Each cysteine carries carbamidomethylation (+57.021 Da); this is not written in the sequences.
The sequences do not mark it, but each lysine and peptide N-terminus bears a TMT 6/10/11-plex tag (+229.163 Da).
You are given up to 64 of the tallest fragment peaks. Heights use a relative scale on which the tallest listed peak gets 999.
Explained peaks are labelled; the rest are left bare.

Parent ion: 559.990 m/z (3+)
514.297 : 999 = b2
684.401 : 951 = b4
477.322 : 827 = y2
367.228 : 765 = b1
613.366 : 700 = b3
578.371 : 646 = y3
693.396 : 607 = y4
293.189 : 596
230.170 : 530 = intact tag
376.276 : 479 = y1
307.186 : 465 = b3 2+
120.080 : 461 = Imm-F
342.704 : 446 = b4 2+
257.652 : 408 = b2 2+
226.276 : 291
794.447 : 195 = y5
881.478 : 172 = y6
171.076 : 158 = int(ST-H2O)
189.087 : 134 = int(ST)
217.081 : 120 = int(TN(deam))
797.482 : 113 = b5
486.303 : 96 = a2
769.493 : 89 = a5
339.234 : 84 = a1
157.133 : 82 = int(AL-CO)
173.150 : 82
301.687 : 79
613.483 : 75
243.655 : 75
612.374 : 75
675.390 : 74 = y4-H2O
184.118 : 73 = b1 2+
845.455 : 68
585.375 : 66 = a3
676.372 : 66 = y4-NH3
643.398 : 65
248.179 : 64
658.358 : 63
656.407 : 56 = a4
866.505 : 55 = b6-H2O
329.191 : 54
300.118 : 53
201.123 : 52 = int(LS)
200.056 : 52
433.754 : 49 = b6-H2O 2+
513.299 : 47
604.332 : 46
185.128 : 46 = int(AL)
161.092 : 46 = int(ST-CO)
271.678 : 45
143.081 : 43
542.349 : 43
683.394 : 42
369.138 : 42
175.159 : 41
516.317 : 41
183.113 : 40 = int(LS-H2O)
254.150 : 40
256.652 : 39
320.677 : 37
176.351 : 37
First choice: HFVALSTN(deam)TTK
ID confidence: 99%
Formula: C70[13C]8H126N16[15N]2O22 | Calculated monoisotopic mass: 1676.9503 Da | Intensity explained: 82% | Bond coverage: 10 of 10 | From protein: Glucose-6-phosphate isomerase (GPI, P06744) | Protein positions: 242-252 | Measured neutral mass: 1676.948 Da | Order taken from the database: none

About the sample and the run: The sample was taken from Homo sapiens. Sample details: strain: SaOS-2; material: osteosarcoma cells; tmt mix: MST4 overexpression and empty vector control, three replicates each. Enzyme: trypsin. Acquisition details: instrument Orbitrap Fusion, fragmentation HCD.